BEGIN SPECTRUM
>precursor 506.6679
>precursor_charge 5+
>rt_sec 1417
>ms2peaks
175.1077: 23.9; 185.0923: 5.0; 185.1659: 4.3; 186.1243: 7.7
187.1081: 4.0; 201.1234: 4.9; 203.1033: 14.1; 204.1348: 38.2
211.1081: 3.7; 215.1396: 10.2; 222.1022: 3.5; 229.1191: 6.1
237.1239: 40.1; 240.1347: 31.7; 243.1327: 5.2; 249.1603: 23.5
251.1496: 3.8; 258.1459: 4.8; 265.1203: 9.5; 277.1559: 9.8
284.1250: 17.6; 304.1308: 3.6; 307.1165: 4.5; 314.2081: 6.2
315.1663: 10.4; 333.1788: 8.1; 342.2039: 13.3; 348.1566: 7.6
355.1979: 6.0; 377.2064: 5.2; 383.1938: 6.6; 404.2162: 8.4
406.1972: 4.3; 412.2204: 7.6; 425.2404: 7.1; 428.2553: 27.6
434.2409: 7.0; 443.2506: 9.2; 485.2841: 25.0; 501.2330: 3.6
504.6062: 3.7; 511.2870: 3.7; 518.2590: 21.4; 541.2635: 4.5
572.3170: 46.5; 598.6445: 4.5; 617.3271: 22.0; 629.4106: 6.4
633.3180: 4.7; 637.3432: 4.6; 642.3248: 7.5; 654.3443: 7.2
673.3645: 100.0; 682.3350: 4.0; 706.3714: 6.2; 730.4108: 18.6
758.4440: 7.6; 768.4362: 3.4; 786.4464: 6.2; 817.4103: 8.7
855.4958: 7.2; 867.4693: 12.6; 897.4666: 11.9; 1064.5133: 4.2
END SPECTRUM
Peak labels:
204.13 → y2
175.11 → a2
617.33 → y6
518.26 → y5
730.41 → y7
284.13 → internal PAD
203.10 → b2
867.47 → y8
897.47 → y16^2
315.17 → y3-H2O
404.22 → y4
333.18 → y3
186.12 → y2-H2O
412.22 → internal KPAD
348.16 → b3-H2O
642.32 → y11^2
434.24 → y8^2
383.19 → internal PADV
706.37 → y12^2
355.20 → internal EKP
185.09 → b2-H2O
633.32 → y11-H2O^2
598.64 → y16^3
406.20 → internal YLE
187.11 → y2-NH3
511.29 → internal PADVK
501.23 → y5-NH3
Candidates:
  TTYLEKPADVKETWHLVNAEGK - 0.99
PTMs: none | Molecular formula: C114H177N29O36 | Theoretical neutral mass: 2528.2911 Da | Precursor error: +4.7 ppm | Intensity explained: 38% | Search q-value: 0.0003 | Source protein: Large ribosomal subunit protein uL13 (rplM, A0A0K2GC42) | Measured neutral mass: 2528.303 Da | Order not shown by the fragments: Y3-K6, P7-V10, E12-W14, G21-K22

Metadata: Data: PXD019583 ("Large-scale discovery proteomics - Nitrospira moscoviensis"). The biological material was derived from Nitrospira moscoviensis. Sample details: strain: M-1; genome: NZ_CP011801.1; material: cells; medium: NOB mineral salts medium with nitrite; setting: membrane bioreactor, steady state; extract: membrane protein fraction (DDM solubilised). Cleaved with trypsin. Which instrument? Q Exactive.